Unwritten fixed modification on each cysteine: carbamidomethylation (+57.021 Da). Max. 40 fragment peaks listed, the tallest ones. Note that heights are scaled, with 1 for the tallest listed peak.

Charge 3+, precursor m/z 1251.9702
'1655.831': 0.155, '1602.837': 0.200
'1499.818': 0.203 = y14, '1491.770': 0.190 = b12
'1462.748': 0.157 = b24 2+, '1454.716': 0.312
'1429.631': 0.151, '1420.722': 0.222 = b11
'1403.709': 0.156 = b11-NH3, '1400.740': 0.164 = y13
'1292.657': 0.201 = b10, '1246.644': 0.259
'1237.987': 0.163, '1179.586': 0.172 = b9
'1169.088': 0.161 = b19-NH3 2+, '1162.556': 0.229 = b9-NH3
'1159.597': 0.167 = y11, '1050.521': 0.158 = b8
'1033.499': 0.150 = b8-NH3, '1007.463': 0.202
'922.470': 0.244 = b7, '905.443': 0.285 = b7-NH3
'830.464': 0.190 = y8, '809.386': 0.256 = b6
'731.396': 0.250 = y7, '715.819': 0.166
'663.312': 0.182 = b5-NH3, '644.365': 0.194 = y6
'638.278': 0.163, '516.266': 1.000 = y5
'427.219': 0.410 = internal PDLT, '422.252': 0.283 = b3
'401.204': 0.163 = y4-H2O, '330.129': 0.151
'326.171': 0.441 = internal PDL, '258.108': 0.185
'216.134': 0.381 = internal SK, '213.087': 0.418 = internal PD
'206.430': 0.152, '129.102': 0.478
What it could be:
1. [Carbamyl]-KLHEEEIQELQAQIQEQHVQIDVDVSKPDLTA	high
PTMs: carbamylation on the N-terminus
Precursor mass error: +0.8 ppm
Intensity explained: 72%
Bond coverage: 15 of 31
Protein match: Vimentin (VIM, P08670)
Position in protein: 236-267
Species: Homo sapiens
Observed mass: 3752.889 Da
Order not shown by the fragments: K1-H3, Q13-H18, Q20-I21, D22-D24, P28-A32

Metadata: Source species: Homo sapiens. The sample: clinical group: histologically normal; time: adult; material: monocytes; extract: basic reversed-phase peptide fractionation; method: basic reversed-phase fractionation, LTQ Orbitrap Elite; fraction: 06. Fragmented using HCD.